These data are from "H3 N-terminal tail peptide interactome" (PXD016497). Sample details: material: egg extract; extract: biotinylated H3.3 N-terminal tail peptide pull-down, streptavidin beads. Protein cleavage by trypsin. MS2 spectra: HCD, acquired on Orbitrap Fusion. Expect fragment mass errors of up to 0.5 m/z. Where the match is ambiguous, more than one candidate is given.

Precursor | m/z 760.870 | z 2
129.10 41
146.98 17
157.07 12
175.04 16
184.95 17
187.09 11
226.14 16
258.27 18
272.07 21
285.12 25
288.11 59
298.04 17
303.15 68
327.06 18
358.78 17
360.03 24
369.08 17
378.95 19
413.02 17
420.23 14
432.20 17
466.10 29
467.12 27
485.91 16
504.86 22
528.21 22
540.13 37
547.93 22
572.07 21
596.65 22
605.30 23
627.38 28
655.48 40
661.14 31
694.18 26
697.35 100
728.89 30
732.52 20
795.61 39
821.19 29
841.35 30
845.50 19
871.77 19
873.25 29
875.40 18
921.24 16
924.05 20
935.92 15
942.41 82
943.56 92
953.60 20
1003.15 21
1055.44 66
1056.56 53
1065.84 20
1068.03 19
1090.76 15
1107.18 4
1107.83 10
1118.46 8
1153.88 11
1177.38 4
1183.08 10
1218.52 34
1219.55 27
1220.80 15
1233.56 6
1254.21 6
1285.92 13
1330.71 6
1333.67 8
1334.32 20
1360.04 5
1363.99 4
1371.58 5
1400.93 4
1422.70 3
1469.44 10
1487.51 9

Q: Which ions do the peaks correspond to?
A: 288.11 [y2 +LR] | 540.13 [y4 +HD] | 841.35 [y7 +ETA] | 942.41 [y8 +T] | 1055.44 [y9 +L] | 528.21 [y9^2+] | 1218.52 [y10 +Y] | 303.15 [b3 +SSQ] | 466.10 [b4 +Y] | 1118.46 [b10] | 1233.56 [b11 +D] | 285.12 [b3-H2O] | 146.98 [a2] | 157.07 [y1-H2O or b2-H2O] | 175.04 [y1 or b2] | 1056.56 [y9 M+1] | 1219.55 [y10 M+1]

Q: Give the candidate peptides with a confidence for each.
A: SSQYLTETAHDLR
Match confidence: firm

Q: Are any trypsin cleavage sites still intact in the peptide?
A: No, none.

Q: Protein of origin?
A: Leucine--tRNA ligase, cytoplasmic (lars1.L, Q6AX83), residues 900 to 912.

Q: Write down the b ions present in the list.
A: b3, b4, b10 and b11.

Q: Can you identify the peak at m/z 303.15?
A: That peak, m/z 303.15, is b3: the first 3 residues (SSQ), charge 1+.